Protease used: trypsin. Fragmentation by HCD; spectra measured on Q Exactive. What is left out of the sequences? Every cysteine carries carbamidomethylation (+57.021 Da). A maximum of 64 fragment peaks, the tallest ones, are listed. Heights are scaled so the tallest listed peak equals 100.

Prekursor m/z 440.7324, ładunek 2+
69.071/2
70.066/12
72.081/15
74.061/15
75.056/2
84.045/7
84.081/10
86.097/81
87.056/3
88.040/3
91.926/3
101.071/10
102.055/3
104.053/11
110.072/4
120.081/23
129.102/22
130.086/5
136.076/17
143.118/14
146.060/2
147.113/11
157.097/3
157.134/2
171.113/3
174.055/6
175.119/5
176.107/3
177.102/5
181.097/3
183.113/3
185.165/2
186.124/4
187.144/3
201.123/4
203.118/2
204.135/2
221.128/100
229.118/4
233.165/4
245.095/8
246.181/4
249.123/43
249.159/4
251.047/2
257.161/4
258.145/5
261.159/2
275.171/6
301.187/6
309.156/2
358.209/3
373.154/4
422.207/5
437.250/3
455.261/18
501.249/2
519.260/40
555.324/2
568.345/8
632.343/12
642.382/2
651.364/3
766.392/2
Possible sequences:
  TFIPM[Oxidation]QK [near certain, 99%]
PTMs: oxidation on M5 | Chemical formula: C40H65N9O11S | Protein match: Carbohydrate binding family 25 (Cthe_3163, A3DK79)
Marked peaks:
* 70.066 = immonium P
* 74.061 = a1
* 84.045 = immonium Q-NH3
* 84.081 = immonium K-NH3
* 86.097 = immonium L/I
* 101.071 = immonium Q
* 104.053 = immonium M
* 120.081 = immonium F
* 129.102 = y1-H2O
* 130.086 = y1-NH3
* 147.113 = y1
* 221.128 = a2
* 233.165 = internal FI-CO
* 245.095 = internal PM[Oxidation]
* 249.123 = b2
* 257.161 = y2-H2O
* 258.145 = y2-NH3
* 261.159 = internal FI
* 275.171 = y2
* 358.209 = y3-CH4SO
* 373.154 = internal PM[Oxidation]Q
* 422.207 = y3
* 455.261 = y4-CH4SO
* 501.249 = y4-H2O
* 519.260 = y4
* 568.345 = y5-CH4SO
* 632.343 = y5